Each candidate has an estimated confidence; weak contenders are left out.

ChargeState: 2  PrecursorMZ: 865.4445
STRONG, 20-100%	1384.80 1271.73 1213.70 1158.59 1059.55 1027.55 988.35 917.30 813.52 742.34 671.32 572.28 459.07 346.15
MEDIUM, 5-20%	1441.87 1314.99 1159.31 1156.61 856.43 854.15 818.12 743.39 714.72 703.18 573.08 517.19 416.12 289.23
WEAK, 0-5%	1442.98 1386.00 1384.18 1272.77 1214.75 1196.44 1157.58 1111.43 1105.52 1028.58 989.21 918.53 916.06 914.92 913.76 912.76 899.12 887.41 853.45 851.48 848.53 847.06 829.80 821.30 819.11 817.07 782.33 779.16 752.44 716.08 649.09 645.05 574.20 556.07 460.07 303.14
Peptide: [Acetyl]-MEITGEDVAAVILGGGR (0.99)
Modifications: acetylation on the N-terminus; Chemical formula: C73H124N20O26S; Calculated mass: 1728.8716 Da; Error: +1.6 ppm; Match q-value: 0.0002; From protein: glucose-1-phosphate adenylyltransferase (PAPYR_8959, A0ABQ8U9J9); Position in protein: 1-17; Protein's organism: Paratrimastix pyriformis; Observed mass: 1728.874 Da; Residues whose order the peaks leave open: M1-E2, G15-R17
Fragment ions: y3 = 289.23; b2 = 303.14; y4 = 346.15; b3 = 416.12; y5 = 459.07; y5+i = 460.07; b4 = 517.19; b5-18 = 556.07; y6 = 572.28; y6+i = 573.08; y7 = 671.32; b6 = 703.18; y8 = 742.34; y8+i = 743.39; y9 = 813.52; b7 = 818.12; b7+i = 819.11; p-18^2 = 856.43; b8 = 917.30; b9 = 988.35; b9+i = 989.21; y11 = 1027.55; y11+i = 1028.58; b10 = 1059.55; y12 = 1156.61; y12+i = 1157.58; b11 = 1158.59; y13 = 1213.70; y13+i = 1214.75; b12 = 1271.73; b12+i = 1272.77; y14 = 1314.99; b13 = 1384.80; b13+i = 1386.00; b14 = 1441.87; b14+i = 1442.98

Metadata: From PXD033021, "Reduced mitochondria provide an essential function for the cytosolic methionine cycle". The biological material was derived from Paratrimastix pyriformis. Digestion enzyme: trypsin. Instrument: Orbitrap Fusion (fragmentation by CID). Low-resolution MS/MS; allow 0.5 m/z on fragment masses.